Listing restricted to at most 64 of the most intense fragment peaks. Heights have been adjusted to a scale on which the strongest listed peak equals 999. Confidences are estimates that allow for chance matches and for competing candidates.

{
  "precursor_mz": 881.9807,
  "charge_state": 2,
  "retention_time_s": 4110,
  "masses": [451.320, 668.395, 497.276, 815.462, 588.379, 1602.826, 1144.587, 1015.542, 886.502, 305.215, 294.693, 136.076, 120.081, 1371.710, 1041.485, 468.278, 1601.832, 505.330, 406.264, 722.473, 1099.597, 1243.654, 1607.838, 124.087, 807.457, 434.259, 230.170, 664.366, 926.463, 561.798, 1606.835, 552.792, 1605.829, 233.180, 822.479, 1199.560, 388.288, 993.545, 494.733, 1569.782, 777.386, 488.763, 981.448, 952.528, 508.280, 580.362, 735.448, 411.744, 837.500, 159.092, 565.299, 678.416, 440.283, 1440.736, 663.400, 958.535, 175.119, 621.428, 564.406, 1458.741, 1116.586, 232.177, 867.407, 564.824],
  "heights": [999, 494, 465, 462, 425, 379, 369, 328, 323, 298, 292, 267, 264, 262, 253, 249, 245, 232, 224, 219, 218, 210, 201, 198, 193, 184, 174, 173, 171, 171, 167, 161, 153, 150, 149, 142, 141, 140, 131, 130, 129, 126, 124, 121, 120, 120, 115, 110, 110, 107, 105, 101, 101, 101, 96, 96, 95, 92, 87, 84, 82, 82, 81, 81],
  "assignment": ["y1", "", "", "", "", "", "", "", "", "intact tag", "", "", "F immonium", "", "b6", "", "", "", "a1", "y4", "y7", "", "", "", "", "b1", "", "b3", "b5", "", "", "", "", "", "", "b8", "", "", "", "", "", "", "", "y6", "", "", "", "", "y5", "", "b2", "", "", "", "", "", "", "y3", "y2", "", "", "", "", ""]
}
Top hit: [TMTpro]-EMVFDDTGLK[TMTpro]
Probability correct: 99%
PTMs: a TMTpro tag on the N-terminus and a TMTpro tag on K10; Molecular formula: C66[13C]14H129N13[15N]4O24S; Calculated monoisotopic mass: 1761.9468 Da; Precursor mass error: +0.0 ppm; Explained intensity: 28%; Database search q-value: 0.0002; Source protein: Tyrosine-protein phosphatase non-receptor type 1 (Ptpn1, P35821); Organism: Mus musculus; Order not shown by the fragments: none

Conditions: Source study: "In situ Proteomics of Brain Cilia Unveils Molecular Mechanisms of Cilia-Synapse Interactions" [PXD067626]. Sample from Mus musculus. Experimental condition: extract: streptavidin-enriched biotinylated proteins; fraction: fraction 5. Digestion was done with trypsin. The spectra were recorded with HCD fragmentation.